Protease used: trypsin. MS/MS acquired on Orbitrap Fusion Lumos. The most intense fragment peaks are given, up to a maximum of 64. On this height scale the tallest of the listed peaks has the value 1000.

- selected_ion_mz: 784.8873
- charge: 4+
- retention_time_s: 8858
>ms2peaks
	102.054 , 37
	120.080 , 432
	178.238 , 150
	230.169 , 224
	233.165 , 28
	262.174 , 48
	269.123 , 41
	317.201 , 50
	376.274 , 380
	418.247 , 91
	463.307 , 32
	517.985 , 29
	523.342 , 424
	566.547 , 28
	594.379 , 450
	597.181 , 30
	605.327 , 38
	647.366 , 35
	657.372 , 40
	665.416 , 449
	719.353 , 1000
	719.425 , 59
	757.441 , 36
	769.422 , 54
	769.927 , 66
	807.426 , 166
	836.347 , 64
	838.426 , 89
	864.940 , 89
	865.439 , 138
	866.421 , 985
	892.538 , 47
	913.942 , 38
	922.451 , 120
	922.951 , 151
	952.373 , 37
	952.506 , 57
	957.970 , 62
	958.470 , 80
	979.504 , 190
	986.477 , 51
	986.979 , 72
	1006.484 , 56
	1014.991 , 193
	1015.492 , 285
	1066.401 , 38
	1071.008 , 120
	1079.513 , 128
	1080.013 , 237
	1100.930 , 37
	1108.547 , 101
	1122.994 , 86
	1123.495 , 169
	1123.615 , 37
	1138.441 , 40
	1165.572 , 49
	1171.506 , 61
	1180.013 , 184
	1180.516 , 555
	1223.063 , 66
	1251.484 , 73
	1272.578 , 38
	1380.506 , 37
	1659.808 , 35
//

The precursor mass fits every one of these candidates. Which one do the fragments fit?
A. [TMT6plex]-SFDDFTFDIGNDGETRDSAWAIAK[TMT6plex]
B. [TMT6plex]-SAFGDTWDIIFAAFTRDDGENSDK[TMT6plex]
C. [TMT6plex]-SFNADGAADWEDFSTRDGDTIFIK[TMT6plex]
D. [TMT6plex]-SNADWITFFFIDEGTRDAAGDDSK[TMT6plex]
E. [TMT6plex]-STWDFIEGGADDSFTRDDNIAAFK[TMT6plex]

E

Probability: 99%
Fragment matches: y1+ (376.274) | y2+ (523.342) | y2++ (262.174) | y3+ (594.379) | y4+ (665.416) | y6+ (892.538) | y12++ (807.426) | y13++ (864.940) | y14++ (922.451) | y15++ (957.970) | y16++ (986.477) | y17++ (1014.991) | y18++ (1079.513) | b1+ (317.201) | b2+ (418.247) | b4+ (719.353) | b5+ (866.421) | b6+ (979.504) | b7+ (1108.547) | b8+ (1165.572) | b18++ (1122.994) | b19++ (1180.013) | y14-NH3++ (913.942) | y17-NH3++ (1006.484) | y18-NH3++ (1071.008) | b19-NH3++ (1171.506) | a5+ (838.426) | imm(E) (102.054) | imm(F) (120.080) | intact tag (230.169) | y13++ isotope (865.439) | y14++ isotope (922.951) | y15++ isotope (958.470) | y16++ isotope (986.979) | y17++ isotope (1015.492) | y18++ isotope (1080.013) | b18++ isotope (1123.495)